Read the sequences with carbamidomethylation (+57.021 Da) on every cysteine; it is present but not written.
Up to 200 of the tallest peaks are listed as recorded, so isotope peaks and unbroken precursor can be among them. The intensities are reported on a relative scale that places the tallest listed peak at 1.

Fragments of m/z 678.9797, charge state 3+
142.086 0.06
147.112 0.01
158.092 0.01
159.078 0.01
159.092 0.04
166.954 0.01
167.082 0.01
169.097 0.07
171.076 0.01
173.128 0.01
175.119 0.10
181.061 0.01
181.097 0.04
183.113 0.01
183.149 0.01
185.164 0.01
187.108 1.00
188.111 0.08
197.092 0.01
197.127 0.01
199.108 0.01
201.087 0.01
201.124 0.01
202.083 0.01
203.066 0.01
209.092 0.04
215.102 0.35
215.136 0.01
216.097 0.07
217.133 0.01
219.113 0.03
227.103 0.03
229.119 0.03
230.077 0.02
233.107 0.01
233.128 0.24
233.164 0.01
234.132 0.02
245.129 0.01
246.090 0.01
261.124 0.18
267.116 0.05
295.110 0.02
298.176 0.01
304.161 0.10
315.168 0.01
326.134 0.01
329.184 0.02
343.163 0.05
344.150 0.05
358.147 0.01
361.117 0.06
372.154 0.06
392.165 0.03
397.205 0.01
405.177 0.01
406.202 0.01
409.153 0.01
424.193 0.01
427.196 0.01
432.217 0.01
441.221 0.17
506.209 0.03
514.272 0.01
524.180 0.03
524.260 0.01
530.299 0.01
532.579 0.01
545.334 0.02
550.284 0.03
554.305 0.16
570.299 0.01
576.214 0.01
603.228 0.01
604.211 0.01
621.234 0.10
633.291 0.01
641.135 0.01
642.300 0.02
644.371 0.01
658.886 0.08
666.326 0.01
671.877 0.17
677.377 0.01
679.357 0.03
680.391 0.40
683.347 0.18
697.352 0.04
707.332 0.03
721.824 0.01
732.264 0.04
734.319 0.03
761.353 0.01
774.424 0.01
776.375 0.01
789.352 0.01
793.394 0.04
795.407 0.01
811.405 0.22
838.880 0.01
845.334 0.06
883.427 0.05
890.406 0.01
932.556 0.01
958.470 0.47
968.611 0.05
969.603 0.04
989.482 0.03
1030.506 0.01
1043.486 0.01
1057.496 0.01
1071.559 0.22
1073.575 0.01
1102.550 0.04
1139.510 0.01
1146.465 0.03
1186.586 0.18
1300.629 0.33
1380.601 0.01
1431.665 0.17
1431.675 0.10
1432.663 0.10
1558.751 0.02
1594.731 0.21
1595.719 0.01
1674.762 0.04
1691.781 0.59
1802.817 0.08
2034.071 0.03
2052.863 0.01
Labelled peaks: 175.119 [y1]; 304.161 [y2]; 441.221 [y3]; 554.305 [y4]; 683.347 [y5]; 811.405 [y6]; 958.470 [y7]; 1071.559 [y8]; 1186.586 [y9]; 1300.629 [y10]; 1431.665 [y11]; 1691.781 [y13]; 215.102 [b2]; 158.092 [y1-NH3]; 424.193 [y3-NH3]; 666.326 [y5-NH3]; 793.394 [y6-H2O]; 397.205 [y6-H2O(2+)]; 642.300 [y10-NH3(2+)]; 707.332 [y11-H2O(2+)]; 789.352 [y12-NH3(2+)]; 1674.762 [y13-NH3]; 1802.817 [y14-H2O]; 197.092 [b2-H2O]; 326.134 [b3-H2O]; 187.108 [a2]; 199.108 [internal EP-CO]; 201.124 [internal VE-CO]; 202.083 [internal ND-CO]; 209.092 [internal EP-H2O]; 227.103 [internal EP]; 229.119 [internal VE]; 230.077 [internal ND]; 233.128 [internal PY-CO]; 246.090 [internal MN]; 261.124 [internal PY]; 267.116 [internal YM-CO]; 295.110 [internal YM]; 343.163 [internal NDL]; 361.117 [internal MND]; 392.165 [internal PYM]; 405.177 [internal FQE]; 409.153 [internal YMN]; 506.209 [internal PYMN]; 524.180 [internal YMND]; 621.234 [internal PYMND]; 734.319 [internal PYMNDL]; 188.111 [a2 iso1]; 234.132 [internal PY-CO iso1]; 1432.663 [y11 iso1]
Sequences that fit:
1. DVEPYMNDLFQELHER (prob. 99%)
Mods: none
Molecular formula: C89H131N23O30S
Theoretical neutral mass: 2033.9153 Da
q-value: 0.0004
From protein: Uncharacterized protein (NEMVEDRAFT_v1g204606, A7RZU7)
Precursor neutral mass: 2033.917 Da
Stretches of unproven order: D1-V2, P4-Y5

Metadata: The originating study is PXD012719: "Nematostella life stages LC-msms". Source species: Nematostella vectensis. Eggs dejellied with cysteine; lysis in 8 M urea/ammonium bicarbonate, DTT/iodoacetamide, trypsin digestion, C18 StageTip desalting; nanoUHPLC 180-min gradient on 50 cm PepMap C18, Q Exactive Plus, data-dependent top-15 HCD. Protease used: trypsin. Fragment m/z values are singly charged equivalents where a charge could be assigned, and as recorded otherwise.